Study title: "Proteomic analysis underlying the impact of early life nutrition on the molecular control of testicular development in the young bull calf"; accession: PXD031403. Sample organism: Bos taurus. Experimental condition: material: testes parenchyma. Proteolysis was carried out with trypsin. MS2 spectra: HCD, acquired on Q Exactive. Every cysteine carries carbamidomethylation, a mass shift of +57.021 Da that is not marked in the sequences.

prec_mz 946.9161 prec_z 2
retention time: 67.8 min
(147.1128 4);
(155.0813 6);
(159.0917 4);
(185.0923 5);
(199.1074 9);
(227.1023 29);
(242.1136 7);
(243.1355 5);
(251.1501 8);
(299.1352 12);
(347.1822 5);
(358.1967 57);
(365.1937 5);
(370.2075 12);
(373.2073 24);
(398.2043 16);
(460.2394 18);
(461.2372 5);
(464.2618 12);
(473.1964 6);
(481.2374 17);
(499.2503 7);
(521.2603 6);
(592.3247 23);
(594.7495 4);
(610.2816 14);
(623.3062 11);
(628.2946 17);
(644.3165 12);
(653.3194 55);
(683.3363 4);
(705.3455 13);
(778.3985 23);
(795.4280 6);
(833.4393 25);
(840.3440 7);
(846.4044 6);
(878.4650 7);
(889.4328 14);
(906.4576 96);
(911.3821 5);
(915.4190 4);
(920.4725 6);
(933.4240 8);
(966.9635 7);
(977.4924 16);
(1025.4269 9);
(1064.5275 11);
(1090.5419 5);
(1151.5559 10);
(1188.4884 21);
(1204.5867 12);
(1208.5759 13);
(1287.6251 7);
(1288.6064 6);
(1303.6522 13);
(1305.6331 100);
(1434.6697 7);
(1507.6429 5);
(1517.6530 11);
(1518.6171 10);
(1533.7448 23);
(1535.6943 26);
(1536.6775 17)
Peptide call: NSGNHCGIANYPSYPEI [0.90]
PTMs: only the fixed ones | Chemical formula: C81H117N23O28S | Theoretical neutral mass: 1891.8159 Da | Precursor error: +0.9 ppm | Backbone bonds with an ion: 6 of 16 | Protein: Cathepsin S (CTSS, P25326) | Residues: 315-331 | Organism: Bos taurus | Order not shown by the fragments: N1-I8, P12-S13, P15-I17
Identified fragments:
(147.1128 4) (unassigned);
(155.0813 6) (unassigned);
(159.0917 4) (unassigned);
(185.0923 5) (unassigned);
(199.1074 9) (unassigned);
(227.1023 29) (unassigned);
(242.1136 7) (unassigned);
(243.1355 5) (y(2)-H2O);
(251.1501 8) (unassigned);
(299.1352 12) (unassigned);
(347.1822 5) (unassigned);
(358.1967 57) (y(3));
(365.1937 5) (unassigned);
(370.2075 12) (unassigned);
(373.2073 24) (unassigned);
(398.2043 16) (unassigned);
(460.2394 18) (unassigned);
(461.2372 5) (unassigned);
(464.2618 12) (unassigned);
(473.1964 6) (unassigned);
(481.2374 17) (unassigned);
(499.2503 7) (unassigned);
(521.2603 6) (y(4));
(592.3247 23) (unassigned);
(594.7495 4) (b(11)²⁺);
(610.2816 14) (unassigned);
(623.3062 11) (unassigned);
(628.2946 17) (unassigned);
(644.3165 12) (unassigned);
(653.3194 55) (unassigned);
(683.3363 4) (unassigned);
(705.3455 13) (y(6));
(778.3985 23) (unassigned);
(795.4280 6) (unassigned);
(833.4393 25) (unassigned);
(840.3440 7) (b(8));
(846.4044 6) (unassigned);
(878.4650 7) (unassigned);
(889.4328 14) (unassigned);
(906.4576 96) (unassigned);
(911.3821 5) (b(9));
(915.4190 4) (unassigned);
(920.4725 6) (unassigned);
(933.4240 8) (unassigned);
(966.9635 7) (unassigned);
(977.4924 16) (unassigned);
(1025.4269 9) (b(10));
(1064.5275 11) (unassigned);
(1090.5419 5) (unassigned);
(1151.5559 10) (unassigned);
(1188.4884 21) (b(11));
(1204.5867 12) (unassigned);
(1208.5759 13) (unassigned);
(1287.6251 7) (unassigned);
(1288.6064 6) (unassigned);
(1303.6522 13) (unassigned);
(1305.6331 100) (unassigned);
(1434.6697 7) (unassigned);
(1507.6429 5) (unassigned);
(1517.6530 11) (unassigned);
(1518.6171 10) (b(14)-NH3);
(1533.7448 23) (unassigned);
(1535.6943 26) (unassigned);
(1536.6775 17) (unassigned)